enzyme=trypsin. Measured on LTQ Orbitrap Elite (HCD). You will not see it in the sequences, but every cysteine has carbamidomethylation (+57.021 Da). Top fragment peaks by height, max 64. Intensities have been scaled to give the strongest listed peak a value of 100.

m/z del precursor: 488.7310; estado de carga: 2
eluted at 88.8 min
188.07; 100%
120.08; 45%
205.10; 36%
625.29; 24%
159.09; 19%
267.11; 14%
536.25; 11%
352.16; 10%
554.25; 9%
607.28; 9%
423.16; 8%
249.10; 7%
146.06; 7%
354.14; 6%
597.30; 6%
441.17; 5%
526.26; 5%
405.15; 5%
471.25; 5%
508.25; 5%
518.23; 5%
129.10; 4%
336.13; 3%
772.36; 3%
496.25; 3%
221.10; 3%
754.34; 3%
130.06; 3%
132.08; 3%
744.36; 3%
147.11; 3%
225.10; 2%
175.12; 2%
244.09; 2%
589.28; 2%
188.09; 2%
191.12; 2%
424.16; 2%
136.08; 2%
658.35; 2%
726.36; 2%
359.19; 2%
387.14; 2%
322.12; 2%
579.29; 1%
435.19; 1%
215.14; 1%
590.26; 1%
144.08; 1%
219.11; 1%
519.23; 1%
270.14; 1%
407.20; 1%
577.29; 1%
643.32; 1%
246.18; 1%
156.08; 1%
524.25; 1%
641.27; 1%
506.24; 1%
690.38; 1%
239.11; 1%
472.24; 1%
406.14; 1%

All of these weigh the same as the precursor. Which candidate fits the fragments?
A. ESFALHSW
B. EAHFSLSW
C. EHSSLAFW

Answer: C (EHSSLAFW).

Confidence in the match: firm
Assignments:
120.08	imm F
159.09	imm W
191.12	int AF-28
205.10	y1
219.11	int AF
225.10	int HS
239.11	a2
249.10	b2-18
267.11	b2
336.13	b3-18
352.16	y2
354.14	b3
359.19	int SSLA
423.16	b4-18
441.17	b4
526.26	a5
536.25	b5-18
554.25	b5
597.30	a6
607.28	b6-18
625.29	b6
744.36	a7
754.34	b7-18
772.36	b7